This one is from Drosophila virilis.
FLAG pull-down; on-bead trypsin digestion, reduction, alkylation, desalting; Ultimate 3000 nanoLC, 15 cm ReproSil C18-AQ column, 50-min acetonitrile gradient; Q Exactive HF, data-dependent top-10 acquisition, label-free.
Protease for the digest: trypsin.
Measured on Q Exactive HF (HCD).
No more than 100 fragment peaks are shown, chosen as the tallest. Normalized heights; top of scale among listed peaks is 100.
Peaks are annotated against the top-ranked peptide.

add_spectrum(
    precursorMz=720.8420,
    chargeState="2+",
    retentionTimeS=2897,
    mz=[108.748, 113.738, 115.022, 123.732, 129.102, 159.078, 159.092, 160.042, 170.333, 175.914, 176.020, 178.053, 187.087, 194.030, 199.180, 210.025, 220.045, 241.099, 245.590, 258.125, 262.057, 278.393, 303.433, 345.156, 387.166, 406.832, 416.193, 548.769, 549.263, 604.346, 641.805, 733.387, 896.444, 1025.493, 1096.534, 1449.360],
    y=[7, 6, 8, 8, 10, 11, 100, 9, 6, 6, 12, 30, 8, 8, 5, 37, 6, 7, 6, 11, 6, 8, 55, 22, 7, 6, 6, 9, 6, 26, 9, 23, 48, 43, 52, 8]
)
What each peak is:
ion	m/z
b2	159.078
immonium W	159.092
int(AW)	258.125
b3	345.156
int(WAE)	387.166
b4	416.193
y9^2	548.769
y5	604.346
y10^2	641.805
y6	733.387
y7	896.444
y8	1025.493
y9	1096.534
What it could be:
1. SAWAEYEAEKTR, 99%
PTMs: none
Theoretical neutral mass: 1439.6681 Da
Intensity explained: 58%
Bonds covered: 6 of 11
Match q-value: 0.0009
Precursor neutral mass: 1439.669 Da
Order taken from the database: S1-A2, A8-R12